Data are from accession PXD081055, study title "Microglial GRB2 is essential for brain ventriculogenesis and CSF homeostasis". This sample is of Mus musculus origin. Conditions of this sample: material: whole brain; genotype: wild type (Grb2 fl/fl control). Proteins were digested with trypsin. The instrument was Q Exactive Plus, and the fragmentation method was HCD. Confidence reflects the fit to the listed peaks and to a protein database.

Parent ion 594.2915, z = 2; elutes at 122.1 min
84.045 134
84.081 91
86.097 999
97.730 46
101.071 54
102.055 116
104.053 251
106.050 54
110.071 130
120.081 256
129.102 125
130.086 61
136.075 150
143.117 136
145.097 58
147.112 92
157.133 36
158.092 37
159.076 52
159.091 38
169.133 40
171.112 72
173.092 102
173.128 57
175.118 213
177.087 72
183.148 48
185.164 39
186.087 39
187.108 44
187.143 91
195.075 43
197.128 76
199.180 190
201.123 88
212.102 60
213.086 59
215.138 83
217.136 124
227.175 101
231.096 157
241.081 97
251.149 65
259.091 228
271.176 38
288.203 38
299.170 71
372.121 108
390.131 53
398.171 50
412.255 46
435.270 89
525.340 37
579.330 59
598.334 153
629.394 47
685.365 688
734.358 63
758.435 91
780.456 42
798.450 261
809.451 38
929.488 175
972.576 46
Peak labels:
86.097 L/I immonium
685.365 y5
798.450 y6
120.081 F immonium
104.053 M immonium
259.091 b2
175.118 y1
929.488 y7
231.096 a2
598.334 y4
136.075 Y immonium
84.045 E-H2O immonium
102.055 a1
372.121 b3-H2O
241.081 b2-H2O
435.270 y3
201.123 IS internal
173.128 IS-CO internal
390.131 b3
398.171 SYF internal
271.176 y2-NH3
288.203 y2
158.092 y1-NH3
Candidates: {"EEMISYFLR": 0.99}
Modified residues: none
Theoretical neutral mass: 1186.5692 Da
Precursor mass error: -0.7 ppm
Share of listed intensity explained: 61%
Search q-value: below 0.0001
Taxon: Mus musculus
Neutral mass: 1186.568 Da
Residues the ladder does not order: none